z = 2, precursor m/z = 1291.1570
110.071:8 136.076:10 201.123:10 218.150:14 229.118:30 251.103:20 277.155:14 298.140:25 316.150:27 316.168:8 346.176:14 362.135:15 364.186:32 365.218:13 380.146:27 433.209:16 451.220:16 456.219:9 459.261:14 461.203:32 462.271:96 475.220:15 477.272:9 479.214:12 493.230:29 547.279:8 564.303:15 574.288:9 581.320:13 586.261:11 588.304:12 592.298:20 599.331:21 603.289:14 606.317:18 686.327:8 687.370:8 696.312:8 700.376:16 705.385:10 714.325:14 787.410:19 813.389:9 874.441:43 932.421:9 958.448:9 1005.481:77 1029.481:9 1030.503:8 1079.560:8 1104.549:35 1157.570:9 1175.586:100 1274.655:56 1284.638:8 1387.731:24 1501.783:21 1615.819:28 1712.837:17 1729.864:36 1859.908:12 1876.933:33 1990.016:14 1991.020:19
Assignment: VESYLLFNNNLVAVMSSTHPFAK
Assignment confidence: near certain, 99%
Modifications: none | Monoisotopic mass: 2580.3046 Da | Error: -2.0 ppm | Intensity explained: 84% | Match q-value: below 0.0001 | Measured neutral mass: 2580.299 Da | Stretches of unproven order: V1-E2, A22-K23
Annotated peaks: 1175.586 y11; 462.271 y4; 1005.481 y9; 1274.655 y12; 874.441 y8; 1729.864 y16; 1104.549 y10; 1876.933 y17; 364.186 int. SYL; 461.203 b4-18; 229.118 b2; 493.230 int. ESYL; 1615.819 y15; 380.146 int. ESY; 316.150 b3; 298.140 b3-18; 1387.731 y13; 599.331 y5; 1501.783 y14; 592.298 b5; 251.103 int. SY; 787.410 y7; 1991.020 y18+i; 1712.837 y16-17; 700.376 y6; 451.220 a4; 564.303 a5; 362.135 int. ESY-18; 1990.016 y18; 346.176 int. SYL-18; 218.150 y2; 277.155 int. YL; 365.218 y3; 1859.908 y17-17; 479.214 b4; 705.385 b6; 136.076 immonium Y; 201.123 a2; 1157.570 y11-18; 456.219 int. NNNL; 477.272 int. SYLL; 574.288 b5-18; 687.370 b6-18; 110.071 immonium H; 316.168 int. PFA

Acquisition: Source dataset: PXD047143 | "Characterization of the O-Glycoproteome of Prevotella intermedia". The material is from Prevotella intermedia ATCC 25611 = DSM 20706. Sample conditions: strain: ATCC 25611. The sample was digested using trypsin. Instrument of acquisition: Orbitrap Fusion Lumos.